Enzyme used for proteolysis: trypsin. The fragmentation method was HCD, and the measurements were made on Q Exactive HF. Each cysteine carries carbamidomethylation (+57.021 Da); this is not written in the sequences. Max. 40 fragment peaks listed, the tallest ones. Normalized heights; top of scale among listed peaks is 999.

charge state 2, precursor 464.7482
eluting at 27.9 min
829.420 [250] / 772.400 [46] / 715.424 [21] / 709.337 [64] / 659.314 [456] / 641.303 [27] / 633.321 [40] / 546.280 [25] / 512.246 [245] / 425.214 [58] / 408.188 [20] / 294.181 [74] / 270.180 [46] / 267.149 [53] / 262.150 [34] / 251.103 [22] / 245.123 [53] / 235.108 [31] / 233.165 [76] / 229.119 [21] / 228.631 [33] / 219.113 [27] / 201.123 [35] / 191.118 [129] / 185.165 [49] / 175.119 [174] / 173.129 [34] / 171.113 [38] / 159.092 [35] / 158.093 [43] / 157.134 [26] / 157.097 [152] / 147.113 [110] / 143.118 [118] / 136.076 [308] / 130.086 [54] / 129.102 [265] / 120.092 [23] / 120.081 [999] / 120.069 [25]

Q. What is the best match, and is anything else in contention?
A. VGIFSYSR, probability 99%

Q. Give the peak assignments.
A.
| m/z | ion |
|---|---|
| 175.119 | y1 |
| 262.150 | y2 |
| 425.214 | y3 |
| 512.246 | y4 |
| 659.314 | y5 |
| 772.400 | y6 |
| 829.420 | y7 |
| 157.097 | b2 |
| 270.180 | b3 |
| 158.093 | y1-NH3 |
| 245.123 | y2-NH3 |
| 408.188 | y3-NH3 |
| 641.303 | y5-H2O |
| 129.102 | a2 |
| 143.118 | internal GI-CO |
| 171.113 | internal GI |
| 235.108 | internal FS |
| 251.103 | internal SY |
| 120.081 | imm(F) |
| 136.076 | imm(Y) |